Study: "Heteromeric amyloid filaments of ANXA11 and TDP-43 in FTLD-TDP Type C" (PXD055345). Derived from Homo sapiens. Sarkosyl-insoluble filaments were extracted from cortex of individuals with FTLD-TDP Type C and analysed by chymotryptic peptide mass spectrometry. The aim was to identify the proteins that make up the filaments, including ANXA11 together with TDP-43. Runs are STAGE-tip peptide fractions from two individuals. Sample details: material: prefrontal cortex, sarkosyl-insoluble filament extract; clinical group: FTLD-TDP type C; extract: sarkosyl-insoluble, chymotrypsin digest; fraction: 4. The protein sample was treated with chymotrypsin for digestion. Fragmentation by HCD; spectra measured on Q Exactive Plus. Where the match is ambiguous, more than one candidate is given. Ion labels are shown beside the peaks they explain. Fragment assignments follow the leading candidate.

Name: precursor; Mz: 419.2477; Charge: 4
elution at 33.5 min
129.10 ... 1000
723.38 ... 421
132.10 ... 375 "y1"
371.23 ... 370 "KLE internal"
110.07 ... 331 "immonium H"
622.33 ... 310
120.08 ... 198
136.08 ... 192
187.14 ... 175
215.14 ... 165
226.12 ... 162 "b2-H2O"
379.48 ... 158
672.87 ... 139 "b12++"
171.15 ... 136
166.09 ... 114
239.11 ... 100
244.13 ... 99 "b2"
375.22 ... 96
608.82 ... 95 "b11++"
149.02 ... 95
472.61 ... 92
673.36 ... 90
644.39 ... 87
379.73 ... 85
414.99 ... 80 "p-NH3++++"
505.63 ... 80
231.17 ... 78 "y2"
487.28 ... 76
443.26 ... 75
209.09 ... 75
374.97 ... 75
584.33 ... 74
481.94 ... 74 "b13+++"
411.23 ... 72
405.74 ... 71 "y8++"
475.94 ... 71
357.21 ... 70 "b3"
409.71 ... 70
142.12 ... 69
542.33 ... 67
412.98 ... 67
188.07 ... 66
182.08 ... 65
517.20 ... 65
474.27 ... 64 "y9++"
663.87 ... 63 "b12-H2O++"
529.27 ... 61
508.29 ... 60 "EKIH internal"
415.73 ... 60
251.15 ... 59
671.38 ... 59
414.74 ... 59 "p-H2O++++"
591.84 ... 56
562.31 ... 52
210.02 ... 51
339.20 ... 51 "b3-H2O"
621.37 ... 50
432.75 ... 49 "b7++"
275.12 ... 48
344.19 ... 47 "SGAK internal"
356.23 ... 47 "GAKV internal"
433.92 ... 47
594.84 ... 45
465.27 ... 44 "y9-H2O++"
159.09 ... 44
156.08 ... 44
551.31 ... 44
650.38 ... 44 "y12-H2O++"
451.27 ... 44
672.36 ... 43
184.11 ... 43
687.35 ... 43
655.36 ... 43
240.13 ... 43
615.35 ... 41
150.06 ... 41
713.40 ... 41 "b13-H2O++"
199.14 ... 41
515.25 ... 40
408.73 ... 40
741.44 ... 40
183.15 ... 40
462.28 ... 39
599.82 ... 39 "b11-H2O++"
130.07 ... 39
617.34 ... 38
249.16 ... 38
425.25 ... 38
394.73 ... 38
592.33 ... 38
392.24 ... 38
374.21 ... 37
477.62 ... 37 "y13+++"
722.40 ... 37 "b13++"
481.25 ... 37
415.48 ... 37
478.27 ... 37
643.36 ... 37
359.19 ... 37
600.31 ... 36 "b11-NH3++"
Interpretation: DKLEKIHHSGAKVVL
ID confidence: high
Mods: none | Molecular formula: C75H128N22O21 | Calculated mass: 1672.9624 Da | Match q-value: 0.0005 | Precursor neutral mass: 1672.962 Da | Order not fixed by the main ion series: D1-K2, E4-I6, H8-A11